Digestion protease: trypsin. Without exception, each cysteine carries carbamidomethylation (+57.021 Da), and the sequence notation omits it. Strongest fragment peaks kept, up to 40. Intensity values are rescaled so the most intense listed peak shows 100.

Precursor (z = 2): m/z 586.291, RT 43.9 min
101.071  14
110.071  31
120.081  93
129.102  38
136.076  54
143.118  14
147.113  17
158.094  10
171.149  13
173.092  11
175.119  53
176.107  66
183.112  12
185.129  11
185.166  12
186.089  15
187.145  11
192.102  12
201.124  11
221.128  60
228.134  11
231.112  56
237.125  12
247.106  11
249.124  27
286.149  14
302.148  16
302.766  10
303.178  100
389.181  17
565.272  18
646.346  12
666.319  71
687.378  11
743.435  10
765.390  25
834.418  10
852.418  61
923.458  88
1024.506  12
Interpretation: FTASVTFDQR 99%
Monoisotopic mass: 1170.5669 Da | Matched intensity: 68% | Bonds covered: 8 of 9 | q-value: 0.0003 | Neutral mass: 1170.567 Da
Assignments: 101.071 is imm. Q | 120.081 is imm. F | 158.094 is y1-NH3 | 173.092 is int. TA | 175.119 is y1 | 183.112 is int. VT-H2O | 201.124 is int. VT | 221.128 is a2 | 231.112 is b2-H2O | 249.124 is b2 | 286.149 is y2-NH3 | 302.148 is b3-H2O | 303.178 is y2 | 389.181 is b4-H2O | 565.272 is y4 | 666.319 is y5 | 765.390 is y6 | 834.418 is y7-H2O | 852.418 is y7 | 923.458 is y8 | 1024.506 is y9